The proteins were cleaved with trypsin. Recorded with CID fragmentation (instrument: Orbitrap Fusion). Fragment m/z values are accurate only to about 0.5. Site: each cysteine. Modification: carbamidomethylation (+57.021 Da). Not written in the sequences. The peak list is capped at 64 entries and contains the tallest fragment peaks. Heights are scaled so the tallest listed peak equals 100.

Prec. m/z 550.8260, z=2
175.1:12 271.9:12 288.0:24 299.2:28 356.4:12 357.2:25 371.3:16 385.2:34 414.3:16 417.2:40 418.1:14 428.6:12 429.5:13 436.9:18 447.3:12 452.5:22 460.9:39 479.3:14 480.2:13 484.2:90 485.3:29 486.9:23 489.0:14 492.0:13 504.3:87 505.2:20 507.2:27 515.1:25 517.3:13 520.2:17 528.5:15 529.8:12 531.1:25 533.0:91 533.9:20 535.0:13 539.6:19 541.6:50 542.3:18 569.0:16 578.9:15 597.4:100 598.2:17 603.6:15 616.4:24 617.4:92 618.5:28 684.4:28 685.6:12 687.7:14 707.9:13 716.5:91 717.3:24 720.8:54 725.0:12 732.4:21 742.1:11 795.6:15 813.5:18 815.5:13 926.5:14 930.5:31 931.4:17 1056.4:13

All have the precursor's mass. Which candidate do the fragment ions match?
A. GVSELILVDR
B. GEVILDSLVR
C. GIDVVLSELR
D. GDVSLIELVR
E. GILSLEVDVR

It's C: GIDVVLSELR.

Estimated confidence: 99%
Ions assigned:
597.4  b6
617.4  y5
716.5  y6
484.2  b5
504.3  y4
541.6  precursor-H2O 2+
417.2  y3
385.2  b4
930.5  y8
485.3  b5 M+1
618.5  y5 M+1
684.4  b7
357.2  a4
717.3  y6 M+1
505.2  y4 M+1
813.5  b8
598.2  b6 M+1
931.4  y8 M+1
418.1  y3 M+1
926.5  b9
815.5  y7
175.1  y1
685.6  b7 M+1